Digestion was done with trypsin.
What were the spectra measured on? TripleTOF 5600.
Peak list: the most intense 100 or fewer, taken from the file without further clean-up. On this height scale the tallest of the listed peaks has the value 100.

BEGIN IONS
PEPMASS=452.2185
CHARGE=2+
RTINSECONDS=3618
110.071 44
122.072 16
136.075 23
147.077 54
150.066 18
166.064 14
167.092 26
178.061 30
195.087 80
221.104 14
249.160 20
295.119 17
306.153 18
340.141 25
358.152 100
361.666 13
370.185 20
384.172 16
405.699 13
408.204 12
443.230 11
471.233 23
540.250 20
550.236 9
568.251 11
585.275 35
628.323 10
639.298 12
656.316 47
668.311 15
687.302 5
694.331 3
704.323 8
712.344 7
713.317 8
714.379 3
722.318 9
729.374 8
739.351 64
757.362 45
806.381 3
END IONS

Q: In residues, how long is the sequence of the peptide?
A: Peptide length = 9 residues.

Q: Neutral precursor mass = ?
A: M = (m/z − 1.00728) × 2 = 902.422 Da.

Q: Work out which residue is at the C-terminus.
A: Residue: glycine (G).

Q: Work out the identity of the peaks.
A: 110.071 (imm. H), 136.075 (imm. Y), 147.077 (y2), 167.092 (a2), 195.087 (b2), 340.141 (b3-H2O), 358.152 (b3), 370.185 (b7-H2O++), 405.699 (b8-H2O++), 471.233 (b4), 568.251 (b5-NH3), 585.275 (b5), 628.323 (a6), 639.298 (b6-NH3), 656.316 (b6), 739.351 (b7-H2O), 757.362 (b7)

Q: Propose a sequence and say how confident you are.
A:
1. GHYLNATAG, probability 0.99

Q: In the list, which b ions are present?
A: b2, b3, b4, b5, b6 and b7.